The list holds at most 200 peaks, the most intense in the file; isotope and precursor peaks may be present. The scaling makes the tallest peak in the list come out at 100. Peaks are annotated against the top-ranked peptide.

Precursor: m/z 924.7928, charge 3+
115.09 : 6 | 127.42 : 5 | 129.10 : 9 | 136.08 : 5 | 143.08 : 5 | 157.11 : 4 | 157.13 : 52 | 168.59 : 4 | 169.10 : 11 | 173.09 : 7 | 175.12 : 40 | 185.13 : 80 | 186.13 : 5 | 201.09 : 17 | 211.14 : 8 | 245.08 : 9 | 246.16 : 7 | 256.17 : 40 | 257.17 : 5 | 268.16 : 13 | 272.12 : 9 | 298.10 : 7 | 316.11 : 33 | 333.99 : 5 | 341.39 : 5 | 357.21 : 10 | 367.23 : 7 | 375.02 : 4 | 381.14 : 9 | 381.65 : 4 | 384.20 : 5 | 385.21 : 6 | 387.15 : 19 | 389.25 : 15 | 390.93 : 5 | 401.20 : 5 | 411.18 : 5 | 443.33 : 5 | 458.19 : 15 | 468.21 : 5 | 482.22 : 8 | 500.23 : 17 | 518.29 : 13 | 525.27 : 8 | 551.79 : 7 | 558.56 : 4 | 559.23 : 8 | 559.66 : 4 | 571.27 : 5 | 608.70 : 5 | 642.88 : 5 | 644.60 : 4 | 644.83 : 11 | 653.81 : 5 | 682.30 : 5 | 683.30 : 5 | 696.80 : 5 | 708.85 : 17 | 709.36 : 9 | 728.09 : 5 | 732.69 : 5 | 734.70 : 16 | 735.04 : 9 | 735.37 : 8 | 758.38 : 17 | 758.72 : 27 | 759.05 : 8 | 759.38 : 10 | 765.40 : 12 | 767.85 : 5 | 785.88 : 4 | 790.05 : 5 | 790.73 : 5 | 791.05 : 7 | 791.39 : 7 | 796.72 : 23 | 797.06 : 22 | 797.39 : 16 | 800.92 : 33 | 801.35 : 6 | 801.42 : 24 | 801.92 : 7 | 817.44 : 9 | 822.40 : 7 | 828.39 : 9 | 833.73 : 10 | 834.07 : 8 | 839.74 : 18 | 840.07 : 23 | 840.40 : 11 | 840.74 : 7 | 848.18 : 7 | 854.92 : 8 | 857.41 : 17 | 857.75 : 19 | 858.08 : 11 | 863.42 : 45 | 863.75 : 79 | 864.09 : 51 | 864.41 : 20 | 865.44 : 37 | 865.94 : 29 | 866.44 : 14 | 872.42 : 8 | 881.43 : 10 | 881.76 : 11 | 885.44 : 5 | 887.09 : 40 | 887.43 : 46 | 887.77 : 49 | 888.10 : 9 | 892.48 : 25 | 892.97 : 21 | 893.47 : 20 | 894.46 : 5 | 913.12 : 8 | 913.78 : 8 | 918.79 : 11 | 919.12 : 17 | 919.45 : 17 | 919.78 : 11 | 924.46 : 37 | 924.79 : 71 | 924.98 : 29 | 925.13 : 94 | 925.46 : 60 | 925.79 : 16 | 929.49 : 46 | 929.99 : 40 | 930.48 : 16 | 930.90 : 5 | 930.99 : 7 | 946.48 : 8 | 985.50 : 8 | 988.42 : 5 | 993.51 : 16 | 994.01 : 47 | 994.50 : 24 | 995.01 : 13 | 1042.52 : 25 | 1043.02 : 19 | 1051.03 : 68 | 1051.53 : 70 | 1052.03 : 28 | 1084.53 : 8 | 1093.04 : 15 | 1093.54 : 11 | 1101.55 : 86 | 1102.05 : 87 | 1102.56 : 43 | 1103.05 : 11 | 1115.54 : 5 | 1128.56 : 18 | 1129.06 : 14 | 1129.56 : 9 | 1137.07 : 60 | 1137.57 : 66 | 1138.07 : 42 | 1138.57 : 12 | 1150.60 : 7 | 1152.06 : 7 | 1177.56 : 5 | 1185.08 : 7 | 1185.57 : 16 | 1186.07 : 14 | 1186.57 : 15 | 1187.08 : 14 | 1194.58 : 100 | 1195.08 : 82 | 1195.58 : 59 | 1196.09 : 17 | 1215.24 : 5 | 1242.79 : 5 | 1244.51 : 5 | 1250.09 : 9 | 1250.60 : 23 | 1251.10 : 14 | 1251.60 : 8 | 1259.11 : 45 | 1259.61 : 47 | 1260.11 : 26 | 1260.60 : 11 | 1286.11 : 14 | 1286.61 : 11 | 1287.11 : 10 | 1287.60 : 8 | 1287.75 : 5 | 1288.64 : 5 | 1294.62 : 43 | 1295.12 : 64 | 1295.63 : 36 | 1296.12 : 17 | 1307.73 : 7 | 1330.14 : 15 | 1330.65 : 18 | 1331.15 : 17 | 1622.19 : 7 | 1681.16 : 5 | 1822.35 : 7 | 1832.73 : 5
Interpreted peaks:
- y1 +R, 175.12
- y3 +TL, 389.25
- y4 +E, 518.29
- y7 +GLE, 817.44
- y8 +E, 946.48
- y9(2+) +R, 551.79
- y11 +GE, 1288.64
- y11(2+), 644.83
- y12(2+) +Q, 708.85
- y13(2+) +L, 765.40
- y14(2+) +A, 800.92
- y15(2+) +Q(deam), 865.44
- y16(2+) +K, 929.49
- y17(2+) +E, 994.01
- y18(2+) +N, 1051.03
- y19(2+) +T, 1101.55
- y20(2+) +A, 1137.07
- y21(2+) +D, 1194.58
- y22(2+) +E, 1259.11
- y22(3+), 839.74
- y23(2+) +A, 1294.62
- y23(3+), 863.42
- y24(2+) +A, 1330.14
- y24(3+), 887.09
- b2 +LA, 185.13
- b3 +A, 256.17
- b4 +E, 385.21
- b5 +D, 500.23
- b6 +A, 571.27
- y1-18, 157.11
- y18-17(2+), 1042.52
- y19-17(2+), 1093.04
- y20-17(2+), 1128.56
- y21-18(2+), 1185.57
- y22-18(2+), 1250.09
- y22-17(2+), 1250.60
- y23-17(2+), 1286.11
- b5-18, 482.22
- a2, 157.13
- a4, 357.21
- parent-18(3+), 918.79
- parent(3+), 924.79
- internal AA-28, 115.09
- internal AA, 143.08
- internal AT, 173.09
- internal AE, 201.09
- internal ED, 245.08
- internal AAE, 272.12
- internal AED-18, 298.10
- internal AED, 316.11
- internal AAED, 387.15
- b2 iso1, 186.13
- b3 iso1, 257.17
- y12(2+) iso1, 709.36
- y14(2+) iso1, 801.42
- y14(2+) iso2, 801.92
- y22(3+) iso1, 840.07
- y22(3+) iso2, 840.40
- y22(3+) iso3, 840.74
- y23(3+) iso1, 863.75
- y23(3+) iso2, 864.09
- y23(3+) iso3, 864.41
- y15(2+) iso1, 865.94
- y15(2+) iso2, 866.44
- y24(3+) iso1, 887.43
- y24(3+) iso2, 887.77
- y24(3+) iso3, 888.10
- parent-18(3+) iso1, 919.12
- parent-18(3+) iso2, 919.45
- parent-18(3+) iso3, 919.78
- parent(3+) iso1, 925.13
- parent(3+) iso2, 925.46
- parent(3+) iso3, 925.79
- y16(2+) iso1, 929.99
- y16(2+) iso2, 930.48
- y16(2+) iso3, 930.99
- y17(2+) iso1, 994.50
- y17(2+) iso2, 995.01
- y18-17(2+) iso1, 1043.02
- y18(2+) iso1, 1051.53
- y18(2+) iso2, 1052.03
- y19-17(2+) iso1, 1093.54
- y19(2+) iso1, 1102.05
- y19(2+) iso2, 1102.56
- y19(2+) iso3, 1103.05
- y20-17(2+) iso1, 1129.06
- y20-17(2+) iso2, 1129.56
- y20(2+) iso1, 1137.57
- y20(2+) iso2, 1138.07
- y20(2+) iso3, 1138.57
- y21-18(2+) iso1, 1186.07
- y21-18(2+) iso2, 1186.57
- y21-18(2+) iso3, 1187.08
- y21(2+) iso1, 1195.08
- y21(2+) iso2, 1195.58
- y21(2+) iso3, 1196.09
- y22-17(2+) iso1, 1251.10
- y22-17(2+) iso2, 1251.60
- y22(2+) iso1, 1259.61
- y22(2+) iso2, 1260.11
- y22(2+) iso3, 1260.60
- y23-17(2+) iso1, 1286.61
- y23-17(2+) iso2, 1287.11
- y23(2+) iso1, 1295.12
- y23(2+) iso2, 1295.63
- y23(2+) iso3, 1296.12
Match: LAAEDATNEKQ(deam)ALQGEREGLEETLR
Probability: 99%
Chemical formula: C114H190N34O46
Error: -0.3 ppm
Share of listed intensity explained: 77%

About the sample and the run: organism=Homo sapiens. Conditions of this sample: clinical group: histologically normal; time: adult; material: frontal cortex; extract: basic reversed-phase peptide fractionation; method: basic reversed-phase fractionation, LTQ Orbitrap Elite; fraction: 07. Digestion protease: trypsin. Fragmentation type: HCD.